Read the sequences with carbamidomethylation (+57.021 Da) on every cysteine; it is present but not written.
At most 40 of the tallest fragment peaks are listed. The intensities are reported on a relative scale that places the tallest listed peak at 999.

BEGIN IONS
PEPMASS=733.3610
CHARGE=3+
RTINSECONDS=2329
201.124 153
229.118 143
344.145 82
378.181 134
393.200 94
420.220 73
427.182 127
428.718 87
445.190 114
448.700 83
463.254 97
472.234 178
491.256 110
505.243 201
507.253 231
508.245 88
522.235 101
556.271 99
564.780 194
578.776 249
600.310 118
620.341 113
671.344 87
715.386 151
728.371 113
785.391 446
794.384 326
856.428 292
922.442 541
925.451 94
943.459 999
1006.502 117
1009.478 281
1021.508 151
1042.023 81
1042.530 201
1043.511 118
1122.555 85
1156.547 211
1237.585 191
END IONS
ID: LPEHLTM[+15.9949]GNFVSAGGAHASGTK
Probability correct: 0.90
Not ruled out: nothing close
Modifications: oxidation on M7 | Mass error: +1.2 ppm | Protein: Glycolate Oxidase (GOX, D8LDI6) | Residues: 199-220
Fragment matches:
ion	m/z
y9²⁺	393.20
y10²⁺	428.72
y5	463.25
y11²⁺	472.23
b9²⁺	505.24
b10²⁺	578.78
y6	600.31
y7	671.34
y8	728.37
y9	785.39
y10	856.43
y11-H2O	925.45
y11	943.46
b9	1009.48
y12	1042.53
b10	1156.55

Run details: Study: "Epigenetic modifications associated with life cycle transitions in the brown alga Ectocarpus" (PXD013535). The sample under study is from Ectocarpus siliculosus. The sample: strain: Ec32; material: histones from isolated nuclei; extract: acid-extracted histones, SDS-PAGE gel band, protease digest. Digestion protease: trypsin. Tandem mass spectra were obtained on Q Exactive HF-X by means of HCD fragmentation.